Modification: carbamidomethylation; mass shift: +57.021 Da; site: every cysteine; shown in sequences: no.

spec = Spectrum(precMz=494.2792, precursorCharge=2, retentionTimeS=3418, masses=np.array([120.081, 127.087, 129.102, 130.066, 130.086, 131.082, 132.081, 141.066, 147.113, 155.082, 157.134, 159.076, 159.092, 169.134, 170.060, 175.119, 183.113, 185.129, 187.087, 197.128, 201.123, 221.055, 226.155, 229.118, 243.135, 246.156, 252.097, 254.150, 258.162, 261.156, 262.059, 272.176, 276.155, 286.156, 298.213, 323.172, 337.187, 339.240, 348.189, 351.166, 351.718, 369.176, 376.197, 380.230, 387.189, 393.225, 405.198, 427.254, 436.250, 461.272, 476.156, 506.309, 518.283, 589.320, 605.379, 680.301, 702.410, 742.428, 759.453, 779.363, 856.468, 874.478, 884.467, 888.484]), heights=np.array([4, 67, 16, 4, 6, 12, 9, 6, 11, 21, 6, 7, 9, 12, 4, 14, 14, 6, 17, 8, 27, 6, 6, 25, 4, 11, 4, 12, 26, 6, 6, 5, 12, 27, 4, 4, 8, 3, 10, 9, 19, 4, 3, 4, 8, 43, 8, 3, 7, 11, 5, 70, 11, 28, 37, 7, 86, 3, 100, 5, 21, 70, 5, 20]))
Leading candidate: LDGPVLFAR (prob. 0.90)
PTMs: none | Formula: C46H74N12O12 | Calculated mass: 986.5549 Da | Matched intensity: 55% | Protein match: DNA, SC026 (AO090026000055, Q2UFW2) | Organism: Aspergillus oryzae | Residues the ladder does not order: none
Peak identities:
759.453 y7
506.309 y4
874.478 y8
127.087 internal GP-28
393.225 y3
605.379 y5
201.123 a2
229.118 b2
155.082 internal GP
856.468 y8-18
351.718 y6^2
175.119 y1
169.134 internal PV-28
254.150 internal GPV
246.156 y2
197.128 internal PV
380.230 y7^2
369.176 internal DGPV
120.081 imm F
376.197 y3-17

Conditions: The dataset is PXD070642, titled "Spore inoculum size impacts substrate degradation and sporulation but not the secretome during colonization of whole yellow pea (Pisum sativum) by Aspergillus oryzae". Species listed for the study: Lathyrus oleraceus and Aspergillus oryzae RIB40. Sample details: material: aqueous extract of colonized pea; time: 7 days; medium: whole yellow pea (solid-state fermentation). Enzyme used for proteolysis: trypsin. The experiment used Orbitrap Exploris 480 as its mass spectrometer.